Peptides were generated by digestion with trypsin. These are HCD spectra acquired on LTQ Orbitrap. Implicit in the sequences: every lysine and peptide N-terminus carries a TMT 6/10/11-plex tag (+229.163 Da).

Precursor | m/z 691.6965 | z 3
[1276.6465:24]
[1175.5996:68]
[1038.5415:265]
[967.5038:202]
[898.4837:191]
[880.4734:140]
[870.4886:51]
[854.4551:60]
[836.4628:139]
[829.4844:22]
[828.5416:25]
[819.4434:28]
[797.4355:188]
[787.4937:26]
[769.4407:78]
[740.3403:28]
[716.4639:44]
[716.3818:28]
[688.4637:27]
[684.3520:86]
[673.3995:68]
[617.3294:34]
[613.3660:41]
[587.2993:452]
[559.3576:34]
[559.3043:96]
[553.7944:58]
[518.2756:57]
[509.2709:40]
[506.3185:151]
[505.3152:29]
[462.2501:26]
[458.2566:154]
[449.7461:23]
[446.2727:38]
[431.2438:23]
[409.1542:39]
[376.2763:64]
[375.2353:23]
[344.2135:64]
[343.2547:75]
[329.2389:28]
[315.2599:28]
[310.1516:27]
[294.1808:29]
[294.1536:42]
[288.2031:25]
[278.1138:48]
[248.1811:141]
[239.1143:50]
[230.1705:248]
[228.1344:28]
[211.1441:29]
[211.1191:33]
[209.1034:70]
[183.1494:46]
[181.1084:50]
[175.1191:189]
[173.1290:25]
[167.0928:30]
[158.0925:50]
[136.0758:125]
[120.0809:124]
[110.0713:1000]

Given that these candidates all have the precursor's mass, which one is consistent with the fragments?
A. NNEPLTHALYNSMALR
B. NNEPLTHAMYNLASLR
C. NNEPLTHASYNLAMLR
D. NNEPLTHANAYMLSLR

Which one? B, NNEPLTHAMYNLASLR. Matches (b and y ions) = 14 for A, 19 for B, 15 for C and 15 for D.

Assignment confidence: almost certain
Assignments: 175.1191: y1 | 288.2031: y2 | 375.2353: y3 | 446.2727: y4 | 559.3576: y5 | 673.3995: y6 | 836.4628: y7 | 967.5038: y8 | 1038.5415: y9 | 1175.5996: y10 | 1276.6465: y11 | 344.2135: b1 | 458.2566: b2 | 587.2993: b3 | 684.3520: b4 | 797.4355: b5 | 898.4837: b6 | 518.2756: b7^2 | 553.7944: b8^2 | 158.0925: y1-NH3 | 819.4434: y7-NH3 | 880.4734: b6-H2O | 509.2709: b7-H2O^2 | 559.3043: a3 | 769.4407: a5 | 870.4886: a6 | 181.1084: internal HA-CO | 183.1494: internal PL-CO | 209.1034: internal HA | 211.1191: internal TH-CO | 211.1441: internal PL | 228.1344: internal NL | 239.1143: internal TH | 278.1138: internal YN | 310.1516: internal THA | 409.1542: internal MYN | 110.0713: Imm-H | 136.0758: Imm-Y | 230.1705: tag ion